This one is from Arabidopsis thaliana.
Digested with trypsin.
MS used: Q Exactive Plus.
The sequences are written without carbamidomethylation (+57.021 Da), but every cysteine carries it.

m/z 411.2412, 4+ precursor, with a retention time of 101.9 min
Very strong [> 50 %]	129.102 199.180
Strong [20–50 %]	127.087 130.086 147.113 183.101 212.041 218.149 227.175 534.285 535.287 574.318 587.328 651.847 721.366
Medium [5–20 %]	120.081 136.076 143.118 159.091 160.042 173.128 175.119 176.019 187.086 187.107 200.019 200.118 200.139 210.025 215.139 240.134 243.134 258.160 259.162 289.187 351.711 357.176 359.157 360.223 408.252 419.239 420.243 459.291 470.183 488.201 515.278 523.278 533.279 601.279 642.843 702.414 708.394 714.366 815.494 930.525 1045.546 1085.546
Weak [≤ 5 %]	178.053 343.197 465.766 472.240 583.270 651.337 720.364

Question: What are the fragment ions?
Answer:
mz,ion
129.102,y1-H2O
199.180,a2
574.318,y6
651.847,y12++
147.113,y1
227.175,b2
587.328,y11++
218.149,y2
130.086,y1-NH3
408.252,y8++
360.223,y4
642.843,y12-H2O++
215.139,int IE-CO
289.187,y3
459.291,y5
702.414,y7
1045.546,y10
243.134,int IE
708.394,y13++
351.711,y7++
488.201,int EKDD
523.278,y10++
359.157,int KDD
357.176,int DVAA
200.139,y2-H2O
815.494,y8
930.525,y9
465.766,y9++
472.240,int KDDL
343.197,y4-NH3

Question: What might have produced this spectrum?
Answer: LLIEKDDLKDVAAAK (confidence 99%)

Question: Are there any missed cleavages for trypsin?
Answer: 2, after K5 and K9.

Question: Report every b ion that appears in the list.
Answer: b2.

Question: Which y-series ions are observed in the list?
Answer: y1, y2, y3, y4, y5, y6, y7, y8, y9, y10, y11, y12 and y13.

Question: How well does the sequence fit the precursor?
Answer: Taking 411.2410 as the calculated m/z, the error equals +0.5 ppm.